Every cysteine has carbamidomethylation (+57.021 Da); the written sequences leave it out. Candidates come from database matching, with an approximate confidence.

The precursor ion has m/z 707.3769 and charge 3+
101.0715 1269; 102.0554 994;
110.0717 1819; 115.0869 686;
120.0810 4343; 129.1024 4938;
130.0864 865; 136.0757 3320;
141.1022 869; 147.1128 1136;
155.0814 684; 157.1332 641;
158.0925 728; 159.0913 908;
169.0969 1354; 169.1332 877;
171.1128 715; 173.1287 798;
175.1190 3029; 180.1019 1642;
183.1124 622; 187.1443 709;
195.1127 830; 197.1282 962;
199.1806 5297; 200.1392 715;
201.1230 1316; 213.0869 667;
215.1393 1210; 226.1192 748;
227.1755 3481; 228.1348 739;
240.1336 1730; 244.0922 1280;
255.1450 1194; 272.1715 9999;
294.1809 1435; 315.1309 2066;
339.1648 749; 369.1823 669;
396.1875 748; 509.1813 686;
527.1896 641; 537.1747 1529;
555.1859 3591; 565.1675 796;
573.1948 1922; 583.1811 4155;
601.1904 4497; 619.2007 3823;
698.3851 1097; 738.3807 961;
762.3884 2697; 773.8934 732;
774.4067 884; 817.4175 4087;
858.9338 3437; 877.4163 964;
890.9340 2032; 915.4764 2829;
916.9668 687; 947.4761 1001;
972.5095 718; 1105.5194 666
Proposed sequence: LLIM(ox)SATLRVEDFTQNPR
Probability: 0.99
Molecular formula: C92H154N26O29S
Calculated monoisotopic mass: 2119.1096 Da
Precursor error: -0.3 ppm
Backbone bonds with an ion: 9 of 17
Protein: Probable ATP-dependent RNA helicase DHX37 (DHX37, Q8IY37)
Position in protein: 404-421
Organism: Homo sapiens
Neutral mass: 2119.109 Da
Order not shown by the fragments: S5-A6, T7-R9, V10-E11, F13-N16
What each peak is:
mz,ion
175.12,y1
272.17,y2
762.39,y6
877.42,y7
1105.52,y9
738.38,y12++
817.42,y14++
890.93,y15++
947.48,y16++
227.18,b2
158.09,y1-NH3
255.15,y2-NH3
858.93,y15-CH4SO++
915.48,y16-CH4SO++
199.18,a2
101.07,Imm-Q
102.06,Imm-E
120.08,Imm-F

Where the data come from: The biological source of the sample is Homo sapiens. Recorded for this sample: material: peripheral blood mononuclear cells; treatment: inflammatory stimulation; extract: nuclear proteins; method: Q Exactive LC-MS/MS. Peptides were produced with trypsin as the protease. Method used for fragmentation: HCD.